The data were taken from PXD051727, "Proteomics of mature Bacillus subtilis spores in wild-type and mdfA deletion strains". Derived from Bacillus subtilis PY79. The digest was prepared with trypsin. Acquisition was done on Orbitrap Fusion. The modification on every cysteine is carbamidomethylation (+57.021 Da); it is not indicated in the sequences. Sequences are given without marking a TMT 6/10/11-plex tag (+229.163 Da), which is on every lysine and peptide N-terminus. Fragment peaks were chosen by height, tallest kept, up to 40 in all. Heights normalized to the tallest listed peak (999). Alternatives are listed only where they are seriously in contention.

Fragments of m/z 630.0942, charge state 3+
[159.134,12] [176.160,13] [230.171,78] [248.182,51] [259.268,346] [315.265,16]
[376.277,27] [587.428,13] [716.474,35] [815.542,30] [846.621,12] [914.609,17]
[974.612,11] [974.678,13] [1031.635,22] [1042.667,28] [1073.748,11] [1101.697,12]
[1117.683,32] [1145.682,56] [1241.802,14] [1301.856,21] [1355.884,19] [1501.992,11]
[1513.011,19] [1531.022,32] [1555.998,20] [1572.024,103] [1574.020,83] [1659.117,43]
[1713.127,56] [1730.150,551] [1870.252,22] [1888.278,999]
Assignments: intact tag (230.171), y1 (376.277), b1 (587.428), b2 (716.474), b3 (815.542), y3 (846.621), b4 (914.609), y4 (974.678), b5 (1042.667), y5 (1073.748), y7 (1301.856), b7 (1513.011), p (1888.278)
Assignment: KEVVQLKK
Certainty: 0.90
Monoisotopic mass: 1887.2692 Da
Precursor mass error: -4.5 ppm
Intensity explained: 46%
Bonds covered: 6 of 7
Protein's organism: Bacillus subtilis
Stretches of unproven order: L6-K7